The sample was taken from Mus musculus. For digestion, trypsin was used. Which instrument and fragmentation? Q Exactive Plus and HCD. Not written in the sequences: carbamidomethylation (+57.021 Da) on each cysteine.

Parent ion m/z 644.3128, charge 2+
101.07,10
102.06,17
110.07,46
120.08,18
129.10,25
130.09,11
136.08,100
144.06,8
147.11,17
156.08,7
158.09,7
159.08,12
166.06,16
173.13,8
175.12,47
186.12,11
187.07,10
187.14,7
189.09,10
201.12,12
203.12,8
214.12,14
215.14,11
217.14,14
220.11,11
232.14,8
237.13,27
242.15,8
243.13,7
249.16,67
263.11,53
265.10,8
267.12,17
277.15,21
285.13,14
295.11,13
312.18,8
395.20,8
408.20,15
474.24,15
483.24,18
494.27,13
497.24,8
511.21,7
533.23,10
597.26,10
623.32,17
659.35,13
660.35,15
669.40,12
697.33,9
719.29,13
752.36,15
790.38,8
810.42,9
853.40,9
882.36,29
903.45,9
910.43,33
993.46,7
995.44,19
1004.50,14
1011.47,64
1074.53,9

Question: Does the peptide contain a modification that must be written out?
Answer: Nope.

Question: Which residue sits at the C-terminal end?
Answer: That is arginine (R).

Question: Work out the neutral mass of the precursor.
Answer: Taking the proton mass 1.00728 off the m/z and then multiplying by 2 gives 1286.611 Da.

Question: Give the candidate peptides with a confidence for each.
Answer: YLTGTEEVYGR, 99%

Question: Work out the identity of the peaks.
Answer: 102.06 imm E | 136.08 imm Y | 158.09 y1-17 | 175.12 y1 | 232.14 y2 | 249.16 a2 | 277.15 b2 | 395.20 y3 | 494.27 y4 | 497.24 y9-18^2 | 623.32 y5 | 752.36 y6 | 853.40 y7 | 910.43 y8 | 993.46 y9-18 | 1011.47 y9

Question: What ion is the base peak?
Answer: m/z 136.08 is labelled imm Y, which refers to the immonium ion of tyrosine.

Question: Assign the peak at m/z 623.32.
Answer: Peak at m/z 623.32, assigned y5: the last 5 residues (EVYGR), charge 1+.

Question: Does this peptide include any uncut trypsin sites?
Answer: None present.